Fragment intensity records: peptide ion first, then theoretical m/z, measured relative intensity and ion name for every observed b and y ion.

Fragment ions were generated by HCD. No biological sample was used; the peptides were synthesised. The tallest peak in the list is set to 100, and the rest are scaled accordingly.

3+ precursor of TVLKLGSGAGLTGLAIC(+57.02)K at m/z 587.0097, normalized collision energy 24
147.11	10	y1
201.12	40	b2
307.14	15	y2
314.21	5	b3
381.71	30	y7++
420.23	15	y3
438.25	5	y8++
442.76	20	b10++
491.26	35	y4
499.31	20	b11++
549.83	45	b12++
578.34	15	b13++
604.35	20	y5
661.37	95	y6
670.40	5	b15++
723.41	5	y15++
762.42	100	y7
779.95	80	y16++
827.50	10	b9
884.52	50	b10
932.52	10	y9
997.60	15	b11

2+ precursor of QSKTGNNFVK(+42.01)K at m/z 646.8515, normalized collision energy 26
147.11	36	y1
216.10	14	b2
317.22	96	y2
416.29	15	y3
445.24	7	b4
539.31	67	y9++
563.36	19	y4
573.80	15	b10++
582.82	27	y10++
616.30	4	b6
677.40	7	y5
791.44	7	y6
848.46	53	y7
949.51	100	y8
976.48	30	b9
1077.61	28	y9
1146.59	13	b10
1164.64	7	y10

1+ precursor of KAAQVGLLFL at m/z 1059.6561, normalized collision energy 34
200.14	9	b2
271.18	17	b3
279.17	10	y2
392.25	3	y3
399.24	25	b4
498.30	74	b5
555.32	29	b6
661.43	4	y6
668.41	95	b7
781.49	100	b8
789.49	2	y7
928.56	41	b9

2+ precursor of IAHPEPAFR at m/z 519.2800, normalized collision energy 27
175.12	3	y1
185.13	2	b2
322.19	73	y2
358.69	7	y6++
427.22	86	y7++
462.74	12	y8++
490.28	12	y4
548.28	2	b5
619.32	3	y5
716.37	100	y6
853.43	3	y7

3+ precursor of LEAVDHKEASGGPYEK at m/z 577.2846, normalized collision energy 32
147.11	9	y1
243.13	44	b2
276.16	7	y2
314.17	10	b3
439.22	2	y3
461.74	1	b8++
533.26	5	y10++
536.27	7	y4
593.29	10	y5
597.79	1	b12++
601.79	44	y11++
646.32	1	b13++
650.31	16	y6
659.31	22	y12++
708.84	16	y13++
727.85	1	b14++
737.35	16	y7
744.36	100	y14++
792.37	2	b15++
808.38	16	y8
808.88	44	y15++
937.43	27	y9
1065.52	16	y10
1202.58	3	y11
1317.61	3	y12

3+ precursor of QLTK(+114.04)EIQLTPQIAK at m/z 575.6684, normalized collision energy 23
147.11	15	y1
218.15	6	y2
242.15	19	b2
278.68	9	y5++
329.20	9	y6++
343.20	3	b3
385.74	5	y7++
414.23	11	b6++
449.77	11	y8++
478.26	18	b7++
506.31	5	y9++
534.81	9	b8++
556.35	100	y5
585.34	11	b4
657.39	71	y6
691.90	6	y11++
714.38	9	b5
742.43	40	y12++
770.48	87	y7
798.97	4	y13++
827.46	12	b6
898.54	31	y8
955.52	6	b7